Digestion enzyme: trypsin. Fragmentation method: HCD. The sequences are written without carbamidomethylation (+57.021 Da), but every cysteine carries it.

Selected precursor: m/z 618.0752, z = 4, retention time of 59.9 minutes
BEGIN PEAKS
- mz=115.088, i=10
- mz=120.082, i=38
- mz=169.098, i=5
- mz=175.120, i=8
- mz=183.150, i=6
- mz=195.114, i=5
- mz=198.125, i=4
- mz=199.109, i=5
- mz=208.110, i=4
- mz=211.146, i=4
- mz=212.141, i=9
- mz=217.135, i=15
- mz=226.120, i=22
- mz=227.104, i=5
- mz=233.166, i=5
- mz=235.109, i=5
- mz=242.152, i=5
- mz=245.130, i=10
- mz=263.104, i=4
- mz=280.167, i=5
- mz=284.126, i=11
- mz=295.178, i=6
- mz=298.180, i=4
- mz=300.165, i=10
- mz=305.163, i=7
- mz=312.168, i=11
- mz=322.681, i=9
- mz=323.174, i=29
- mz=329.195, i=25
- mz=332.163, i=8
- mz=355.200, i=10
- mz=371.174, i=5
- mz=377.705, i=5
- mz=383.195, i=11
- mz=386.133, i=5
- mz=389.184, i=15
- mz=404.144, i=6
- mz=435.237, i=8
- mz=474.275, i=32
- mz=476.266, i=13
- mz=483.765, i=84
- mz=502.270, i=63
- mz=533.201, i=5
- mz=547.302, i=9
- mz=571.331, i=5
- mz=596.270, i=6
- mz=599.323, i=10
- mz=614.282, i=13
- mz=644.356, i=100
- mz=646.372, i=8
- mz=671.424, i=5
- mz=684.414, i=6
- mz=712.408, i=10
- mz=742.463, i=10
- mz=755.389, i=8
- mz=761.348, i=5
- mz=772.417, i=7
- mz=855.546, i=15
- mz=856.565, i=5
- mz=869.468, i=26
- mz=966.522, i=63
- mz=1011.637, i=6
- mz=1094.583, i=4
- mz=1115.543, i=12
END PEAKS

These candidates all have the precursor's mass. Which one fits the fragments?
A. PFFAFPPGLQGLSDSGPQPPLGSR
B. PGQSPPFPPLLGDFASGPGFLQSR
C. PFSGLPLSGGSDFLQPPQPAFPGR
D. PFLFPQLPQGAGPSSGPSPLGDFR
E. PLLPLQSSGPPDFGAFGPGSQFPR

C

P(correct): 0.99
Interpreted peaks: 120.082 imm F | 169.098 PA internal | 175.120 y1 | 183.150 LP-CO internal | 195.114 PP internal | 198.125 QP-CO internal | 211.146 LP internal | 217.135 a2 | 226.120 QP internal | 235.109 FS internal | 242.152 LQ internal | 245.130 b2 | 263.104 DF internal | 280.167 PLS-H2O internal | 298.180 PLS internal | 312.168 y3-NH3 | 322.681 y6++ | 323.174 QPP internal | 329.195 y3 | 332.163 b3 | 355.200 SGLP internal | 371.174 b4-H2O | 389.184 b4 | 435.237 y8++ | 474.275 a5 | 476.266 y4 | 483.765 y9++ | 502.270 b5 | 547.302 y5 | 571.331 a6 | 599.323 b6 | 644.356 y6 | 684.414 a7 | 712.408 b7 | 755.389 y7-NH3 | 772.417 y7 | 869.468 y8 | 966.522 y9 | 1094.583 y10 | 1115.543 b12